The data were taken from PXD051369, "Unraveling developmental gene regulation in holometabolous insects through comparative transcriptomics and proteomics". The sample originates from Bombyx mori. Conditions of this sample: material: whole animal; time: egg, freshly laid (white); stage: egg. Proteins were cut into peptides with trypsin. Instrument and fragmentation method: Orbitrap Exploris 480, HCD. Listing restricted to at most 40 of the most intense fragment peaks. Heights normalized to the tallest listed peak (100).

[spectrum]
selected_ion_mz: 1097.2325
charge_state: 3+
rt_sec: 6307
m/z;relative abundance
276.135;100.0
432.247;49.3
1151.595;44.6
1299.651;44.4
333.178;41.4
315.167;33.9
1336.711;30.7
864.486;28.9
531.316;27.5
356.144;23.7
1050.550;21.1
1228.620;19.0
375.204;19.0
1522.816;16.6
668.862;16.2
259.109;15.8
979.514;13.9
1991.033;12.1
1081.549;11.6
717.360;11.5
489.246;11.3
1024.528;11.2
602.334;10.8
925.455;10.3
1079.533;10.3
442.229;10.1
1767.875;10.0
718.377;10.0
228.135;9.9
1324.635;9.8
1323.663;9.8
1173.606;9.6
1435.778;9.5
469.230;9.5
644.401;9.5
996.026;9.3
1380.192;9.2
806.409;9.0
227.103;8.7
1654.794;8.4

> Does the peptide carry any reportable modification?
Yes, the peptide has carbamidomethylation on K18.

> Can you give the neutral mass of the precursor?
3288.676 Da, obtained as 3 × (m/z − 1.00728).

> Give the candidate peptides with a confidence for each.
  FQVNLDVQHFAPEEISVK[Carbamidomethyl]TADGYIVVEGK, high, 90%

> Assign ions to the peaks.
333.178 y3, 432.247 y4, 531.316 y5, 644.401 y6, 864.486 y8, 979.514 y9, 1050.550 y10, 1151.595 y11, 1336.711 y12, 668.862 y12^2, 1435.778 y13, 1522.816 y14, 1991.033 y18, 996.026 y18^2, 1173.606 y21^2, 276.135 b2, 375.204 b3, 489.246 b4, 602.334 b5, 717.360 b6, 1081.549 b9, 1228.620 b10, 1299.651 b11, 1654.794 b14, 1767.875 b15, 1323.663 b23^2, 1380.192 b24^2, 315.167 y3-18, 259.109 b2-17, 227.103 int. PE, 228.135 int. QV, 356.144 int. PEE, 442.229 int. VNLD, 469.230 int. PEEI

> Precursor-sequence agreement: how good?
The calculated m/z comes out at 1097.2295, for an error of +2.7 ppm.